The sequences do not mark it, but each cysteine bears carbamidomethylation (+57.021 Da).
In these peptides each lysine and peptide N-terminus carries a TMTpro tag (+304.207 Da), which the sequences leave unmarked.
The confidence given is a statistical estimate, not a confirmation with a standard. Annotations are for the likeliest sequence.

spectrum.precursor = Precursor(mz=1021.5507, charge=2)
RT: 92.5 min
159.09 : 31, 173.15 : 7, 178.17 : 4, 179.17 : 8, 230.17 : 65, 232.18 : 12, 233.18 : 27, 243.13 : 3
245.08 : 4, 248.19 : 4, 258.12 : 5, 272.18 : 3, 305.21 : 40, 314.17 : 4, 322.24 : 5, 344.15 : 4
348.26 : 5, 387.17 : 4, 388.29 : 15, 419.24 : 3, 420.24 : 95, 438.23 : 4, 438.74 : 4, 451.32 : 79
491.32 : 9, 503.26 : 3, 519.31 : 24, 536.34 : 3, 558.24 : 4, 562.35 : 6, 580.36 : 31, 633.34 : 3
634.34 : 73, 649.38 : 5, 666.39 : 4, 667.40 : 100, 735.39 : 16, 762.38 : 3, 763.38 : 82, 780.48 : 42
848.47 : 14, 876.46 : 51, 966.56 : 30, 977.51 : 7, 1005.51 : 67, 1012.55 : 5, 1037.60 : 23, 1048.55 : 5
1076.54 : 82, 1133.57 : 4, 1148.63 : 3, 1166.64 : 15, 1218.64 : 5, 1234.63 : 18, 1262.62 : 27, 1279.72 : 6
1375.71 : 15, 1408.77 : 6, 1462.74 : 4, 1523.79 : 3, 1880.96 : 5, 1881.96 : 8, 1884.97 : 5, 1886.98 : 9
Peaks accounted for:
451.32: y1
580.36: y2
667.40: y3
780.48: y4
966.56: y5
1037.60: y6
1166.64: y7
1279.72: y8
1408.77: y9
1523.79: y10
420.24: b1
519.31: b2
634.34: b3
763.38: b4
876.46: b5
1005.51: b6
1076.54: b7
1262.62: b8
1375.71: b9
1462.74: b10
562.35: y2-H2O
649.38: y3-H2O
1148.63: y7-H2O
491.32: a2
735.39: a4
848.47: a5
977.51: a6
1048.55: a7
1234.63: a8
1012.55: precursor-H2O²⁺
243.13: int(EI)
245.08: int(DE)
258.12: int(AW)
314.17: int(IEA)
344.15: int(VDE)
387.17: int(EAW)
159.09: W immonium
305.21: tag ion
Possible peptides:
  DVDEIEAWISEK, 0.99
Mods: only the fixed ones
Intensity explained: 82%
Backbone bonds with an ion: 11 of 11
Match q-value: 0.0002
Precursor neutral mass: 2041.087 Da

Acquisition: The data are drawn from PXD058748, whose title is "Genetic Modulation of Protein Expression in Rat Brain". The sample originates from Rattus norvegicus. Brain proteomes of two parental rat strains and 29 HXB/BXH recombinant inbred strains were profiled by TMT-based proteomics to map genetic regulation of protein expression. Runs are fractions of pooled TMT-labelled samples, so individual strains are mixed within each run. The sample: material: whole brain. Proteins were proteolysed with trypsin. The spectra come from Orbitrap Fusion, and fragmentation was by HCD.